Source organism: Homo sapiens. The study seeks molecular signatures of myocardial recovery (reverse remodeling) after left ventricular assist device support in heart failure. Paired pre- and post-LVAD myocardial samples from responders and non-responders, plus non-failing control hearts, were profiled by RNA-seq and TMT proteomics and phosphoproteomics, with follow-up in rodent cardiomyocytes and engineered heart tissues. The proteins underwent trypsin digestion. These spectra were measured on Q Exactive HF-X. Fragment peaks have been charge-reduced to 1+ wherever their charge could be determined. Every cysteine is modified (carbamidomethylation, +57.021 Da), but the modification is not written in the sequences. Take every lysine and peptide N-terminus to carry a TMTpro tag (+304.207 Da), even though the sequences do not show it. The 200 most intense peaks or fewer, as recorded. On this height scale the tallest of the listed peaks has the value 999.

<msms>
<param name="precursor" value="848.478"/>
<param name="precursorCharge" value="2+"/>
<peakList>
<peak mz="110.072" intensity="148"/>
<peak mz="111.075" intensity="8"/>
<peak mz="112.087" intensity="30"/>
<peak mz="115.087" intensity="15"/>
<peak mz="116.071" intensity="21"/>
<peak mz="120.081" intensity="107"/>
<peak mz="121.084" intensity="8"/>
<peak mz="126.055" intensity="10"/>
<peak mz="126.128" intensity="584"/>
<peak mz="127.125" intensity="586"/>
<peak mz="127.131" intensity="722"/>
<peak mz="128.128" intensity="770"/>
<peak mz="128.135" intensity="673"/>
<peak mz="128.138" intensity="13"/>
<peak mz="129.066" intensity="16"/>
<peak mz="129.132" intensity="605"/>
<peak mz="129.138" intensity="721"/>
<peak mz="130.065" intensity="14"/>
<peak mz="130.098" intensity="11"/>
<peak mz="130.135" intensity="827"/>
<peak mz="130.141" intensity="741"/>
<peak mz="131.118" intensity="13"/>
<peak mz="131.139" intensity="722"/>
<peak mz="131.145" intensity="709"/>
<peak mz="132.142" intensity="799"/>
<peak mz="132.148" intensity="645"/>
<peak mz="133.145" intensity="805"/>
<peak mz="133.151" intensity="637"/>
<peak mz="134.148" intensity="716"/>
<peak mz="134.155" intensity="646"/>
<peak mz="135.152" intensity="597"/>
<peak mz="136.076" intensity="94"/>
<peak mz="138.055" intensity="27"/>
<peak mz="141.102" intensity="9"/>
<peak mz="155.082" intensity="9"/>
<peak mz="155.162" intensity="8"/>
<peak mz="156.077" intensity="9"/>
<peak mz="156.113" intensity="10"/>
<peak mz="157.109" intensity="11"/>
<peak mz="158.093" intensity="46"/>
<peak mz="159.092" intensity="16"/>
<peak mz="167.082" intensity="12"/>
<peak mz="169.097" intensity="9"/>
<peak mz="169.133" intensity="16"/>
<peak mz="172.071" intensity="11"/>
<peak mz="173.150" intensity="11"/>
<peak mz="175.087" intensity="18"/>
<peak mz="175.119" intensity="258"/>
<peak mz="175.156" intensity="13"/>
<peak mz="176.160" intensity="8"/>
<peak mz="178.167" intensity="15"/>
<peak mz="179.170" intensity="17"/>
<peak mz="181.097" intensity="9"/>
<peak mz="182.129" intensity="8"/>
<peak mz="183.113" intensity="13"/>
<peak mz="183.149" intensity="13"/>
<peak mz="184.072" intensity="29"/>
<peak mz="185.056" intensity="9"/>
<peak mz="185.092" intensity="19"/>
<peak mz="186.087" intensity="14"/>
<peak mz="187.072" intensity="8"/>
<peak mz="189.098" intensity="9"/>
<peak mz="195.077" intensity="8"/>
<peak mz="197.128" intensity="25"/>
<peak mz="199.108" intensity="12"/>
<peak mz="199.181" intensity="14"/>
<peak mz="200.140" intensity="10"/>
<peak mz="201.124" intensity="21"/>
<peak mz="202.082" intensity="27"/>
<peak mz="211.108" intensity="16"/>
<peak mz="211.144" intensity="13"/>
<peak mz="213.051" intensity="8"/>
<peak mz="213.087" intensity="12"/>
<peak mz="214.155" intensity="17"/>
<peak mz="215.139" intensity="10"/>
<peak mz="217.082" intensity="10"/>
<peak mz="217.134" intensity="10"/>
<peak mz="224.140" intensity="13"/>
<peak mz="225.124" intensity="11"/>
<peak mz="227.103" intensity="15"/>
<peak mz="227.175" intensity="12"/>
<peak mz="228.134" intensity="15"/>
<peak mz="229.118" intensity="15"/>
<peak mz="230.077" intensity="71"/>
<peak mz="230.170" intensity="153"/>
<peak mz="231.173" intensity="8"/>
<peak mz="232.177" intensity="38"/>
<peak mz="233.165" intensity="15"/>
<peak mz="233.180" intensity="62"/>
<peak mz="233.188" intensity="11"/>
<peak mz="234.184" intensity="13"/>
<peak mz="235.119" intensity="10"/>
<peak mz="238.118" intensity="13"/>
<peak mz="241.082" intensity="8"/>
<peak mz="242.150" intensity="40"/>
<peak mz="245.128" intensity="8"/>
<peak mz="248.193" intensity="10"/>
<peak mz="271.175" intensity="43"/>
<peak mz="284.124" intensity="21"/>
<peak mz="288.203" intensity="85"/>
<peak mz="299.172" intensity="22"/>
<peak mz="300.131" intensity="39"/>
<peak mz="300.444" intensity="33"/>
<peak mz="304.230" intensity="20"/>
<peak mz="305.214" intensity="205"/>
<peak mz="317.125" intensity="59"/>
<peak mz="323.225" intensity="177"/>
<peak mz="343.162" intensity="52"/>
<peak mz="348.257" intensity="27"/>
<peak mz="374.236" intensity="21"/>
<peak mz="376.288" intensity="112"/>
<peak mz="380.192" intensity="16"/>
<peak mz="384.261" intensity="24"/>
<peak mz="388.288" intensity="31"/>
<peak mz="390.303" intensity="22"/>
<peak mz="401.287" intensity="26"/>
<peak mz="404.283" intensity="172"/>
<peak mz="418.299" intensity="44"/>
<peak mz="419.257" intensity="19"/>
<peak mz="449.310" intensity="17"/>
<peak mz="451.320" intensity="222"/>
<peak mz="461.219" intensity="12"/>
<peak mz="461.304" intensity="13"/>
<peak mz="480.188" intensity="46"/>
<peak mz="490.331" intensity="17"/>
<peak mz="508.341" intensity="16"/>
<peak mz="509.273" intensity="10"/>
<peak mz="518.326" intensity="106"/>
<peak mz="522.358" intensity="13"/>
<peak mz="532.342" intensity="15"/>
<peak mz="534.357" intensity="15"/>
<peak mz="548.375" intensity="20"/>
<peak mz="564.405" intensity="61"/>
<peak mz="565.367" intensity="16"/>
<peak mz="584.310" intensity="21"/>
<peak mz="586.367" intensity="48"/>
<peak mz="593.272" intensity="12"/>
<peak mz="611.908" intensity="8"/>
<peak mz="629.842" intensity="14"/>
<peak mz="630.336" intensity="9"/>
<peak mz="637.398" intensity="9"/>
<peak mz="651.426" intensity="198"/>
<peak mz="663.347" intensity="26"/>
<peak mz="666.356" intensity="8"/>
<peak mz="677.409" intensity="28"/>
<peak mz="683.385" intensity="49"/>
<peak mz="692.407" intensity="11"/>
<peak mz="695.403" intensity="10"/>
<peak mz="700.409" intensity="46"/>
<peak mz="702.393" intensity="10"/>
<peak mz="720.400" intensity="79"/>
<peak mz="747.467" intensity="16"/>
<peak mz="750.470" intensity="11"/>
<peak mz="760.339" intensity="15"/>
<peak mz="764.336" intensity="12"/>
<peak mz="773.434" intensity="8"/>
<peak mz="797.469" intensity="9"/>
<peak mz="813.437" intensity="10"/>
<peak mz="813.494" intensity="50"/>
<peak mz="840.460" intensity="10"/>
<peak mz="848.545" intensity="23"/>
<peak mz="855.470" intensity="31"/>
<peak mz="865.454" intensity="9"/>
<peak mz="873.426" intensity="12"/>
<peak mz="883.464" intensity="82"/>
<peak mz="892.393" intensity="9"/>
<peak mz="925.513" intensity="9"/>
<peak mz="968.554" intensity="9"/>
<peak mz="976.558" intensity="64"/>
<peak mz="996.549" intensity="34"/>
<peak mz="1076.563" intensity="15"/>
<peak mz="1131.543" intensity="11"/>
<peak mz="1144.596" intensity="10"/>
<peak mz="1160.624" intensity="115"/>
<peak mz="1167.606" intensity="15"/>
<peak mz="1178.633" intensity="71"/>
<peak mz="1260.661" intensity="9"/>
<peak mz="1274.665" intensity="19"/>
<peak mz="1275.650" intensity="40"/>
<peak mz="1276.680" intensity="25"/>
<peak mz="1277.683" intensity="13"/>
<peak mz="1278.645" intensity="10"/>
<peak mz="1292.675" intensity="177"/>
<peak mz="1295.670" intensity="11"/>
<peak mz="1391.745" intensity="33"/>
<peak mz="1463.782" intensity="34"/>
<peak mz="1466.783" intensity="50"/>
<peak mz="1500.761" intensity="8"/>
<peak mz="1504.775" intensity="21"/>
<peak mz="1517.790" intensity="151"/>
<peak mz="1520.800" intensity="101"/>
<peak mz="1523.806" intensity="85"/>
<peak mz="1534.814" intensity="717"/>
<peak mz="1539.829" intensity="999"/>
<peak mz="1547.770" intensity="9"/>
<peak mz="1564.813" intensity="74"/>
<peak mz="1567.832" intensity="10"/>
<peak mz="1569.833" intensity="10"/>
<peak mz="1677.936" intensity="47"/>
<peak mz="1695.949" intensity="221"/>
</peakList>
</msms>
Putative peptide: VNW(+15.99)YLNGQLIR
Estimated confidence: 90%
Modified residues: oxidation on W3; Elemental formula: C72[13C]7H123N19[15N]2O20; Intensity explained: 73%; Taxon: Homo sapiens; Neutral mass: 1694.941 Da; Order not fixed by the main ion series: none
Matched peaks: 112.087 is Imm-R-17, 126.128 is reporter ion, 127.125 is reporter ion, 127.131 is reporter ion, 128.128 is reporter ion, 128.135 is reporter ion, 128.138 is reporter ion, 129.132 is reporter ion, 129.138 is reporter ion, 130.135 is reporter ion, 130.141 is reporter ion, 131.139 is reporter ion, 131.145 is reporter ion, 132.142 is reporter ion, 132.148 is reporter ion, 133.145 is reporter ion, 133.151 is reporter ion, 134.148 is reporter ion, 134.155 is reporter ion, 135.152 is reporter ion, 136.076 is Imm-Y, 157.109 is y1-18, 158.093 is y1-17, 159.092 is Imm-W, 175.119 is y1, 271.175 is y2-17, 288.203 is y2, 299.172 is int. GQL, 300.131 is int. NGQ, 305.214 is tag ion, 376.288 is a1, 384.261 is y3-17, 401.287 is y3, 404.283 is b1, 480.188 is int. NW(+15.99)Y, 490.331 is a2, 518.326 is b2, 586.367 is y5, 593.272 is int. NW(+15.99)YL, 683.385 is y6-17, 692.407 is a3, 700.409 is y6, 702.393 is b3-18, 720.400 is b3, 813.494 is y7, 855.470 is a4, 865.454 is b4-18, 883.464 is b4, 968.554 is a5, 976.558 is y8, 996.549 is b5, 1167.606 is b7, 1178.633 is y9, 1275.650 is y10-17, 1278.645 is b8-17, 1292.675 is y10, 1295.670 is b8, 1695.949 is prec